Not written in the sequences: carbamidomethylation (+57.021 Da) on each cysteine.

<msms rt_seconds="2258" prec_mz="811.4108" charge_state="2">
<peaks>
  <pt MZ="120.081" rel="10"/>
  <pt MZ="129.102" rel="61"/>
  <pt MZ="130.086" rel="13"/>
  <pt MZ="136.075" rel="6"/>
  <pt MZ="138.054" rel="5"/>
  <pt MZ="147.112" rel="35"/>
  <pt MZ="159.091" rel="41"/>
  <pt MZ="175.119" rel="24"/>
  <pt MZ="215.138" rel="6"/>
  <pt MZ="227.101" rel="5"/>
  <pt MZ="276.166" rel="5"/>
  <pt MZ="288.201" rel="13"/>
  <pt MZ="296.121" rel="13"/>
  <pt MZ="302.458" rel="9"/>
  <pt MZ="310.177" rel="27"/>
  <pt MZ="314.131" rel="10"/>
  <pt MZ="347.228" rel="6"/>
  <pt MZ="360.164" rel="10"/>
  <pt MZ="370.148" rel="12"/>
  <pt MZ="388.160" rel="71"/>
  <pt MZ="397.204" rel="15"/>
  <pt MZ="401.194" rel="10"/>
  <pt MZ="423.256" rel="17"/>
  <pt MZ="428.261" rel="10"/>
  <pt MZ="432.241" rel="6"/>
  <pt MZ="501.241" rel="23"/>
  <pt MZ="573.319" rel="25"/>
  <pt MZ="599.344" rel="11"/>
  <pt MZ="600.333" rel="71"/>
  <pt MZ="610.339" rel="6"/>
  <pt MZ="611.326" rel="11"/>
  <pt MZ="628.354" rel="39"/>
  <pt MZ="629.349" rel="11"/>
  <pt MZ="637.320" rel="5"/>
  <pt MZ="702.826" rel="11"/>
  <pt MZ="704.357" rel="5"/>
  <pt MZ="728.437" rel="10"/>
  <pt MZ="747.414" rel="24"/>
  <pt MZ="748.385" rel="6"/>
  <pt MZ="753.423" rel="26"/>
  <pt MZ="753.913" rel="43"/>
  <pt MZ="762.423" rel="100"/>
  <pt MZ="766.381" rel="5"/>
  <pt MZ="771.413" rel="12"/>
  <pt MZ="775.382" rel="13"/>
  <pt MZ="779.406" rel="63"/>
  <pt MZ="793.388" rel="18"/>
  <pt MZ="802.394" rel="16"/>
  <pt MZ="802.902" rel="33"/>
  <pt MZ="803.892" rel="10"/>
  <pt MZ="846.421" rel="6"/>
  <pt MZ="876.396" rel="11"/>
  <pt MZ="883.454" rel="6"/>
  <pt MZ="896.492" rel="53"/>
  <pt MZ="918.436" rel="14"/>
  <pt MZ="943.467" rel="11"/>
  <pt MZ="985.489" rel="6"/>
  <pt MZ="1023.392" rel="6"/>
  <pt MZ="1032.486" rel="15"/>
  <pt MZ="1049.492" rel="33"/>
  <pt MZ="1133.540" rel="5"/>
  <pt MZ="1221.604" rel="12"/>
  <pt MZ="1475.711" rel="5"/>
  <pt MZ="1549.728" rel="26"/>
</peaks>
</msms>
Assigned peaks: y1-H2O = 129.102 | y1-NH3 = 130.086 | y1 = 147.112 | y3 = 347.228 | b3 = 401.194 | y5 = 573.319 | b6-CH4SO = 628.354 | y6 = 704.357 | precursor-CH4SO^2 = 779.406 | precursor-H2O^2 = 802.394 | precursor-NH3^2 = 802.902 | b8 = 918.436 | b9-CH4SO = 985.489 | b9 = 1049.492 | y11 = 1221.604 | b13 = 1475.711
Possible sequences:
1. M(ox)PRPPPPEMPESLK (0.90)
Modified residues: oxidation on M1
Formula: C71H116N18O21S2
Precursor error: +4.1 ppm
Matched intensity: 30%
Protein match: Phosphate carrier protein, mitochondrial (A0A7M7GD93)
Protein's organism: Nasonia vitripennis
Precursor neutral mass: 1620.807 Da
Order taken from the database: M1-R3, P4-E8, P10-E11, S12-L13

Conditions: Material from Nasonia vitripennis was analysed. Protein digestion was performed with trypsin. MS/MS acquired on Q Exactive HF.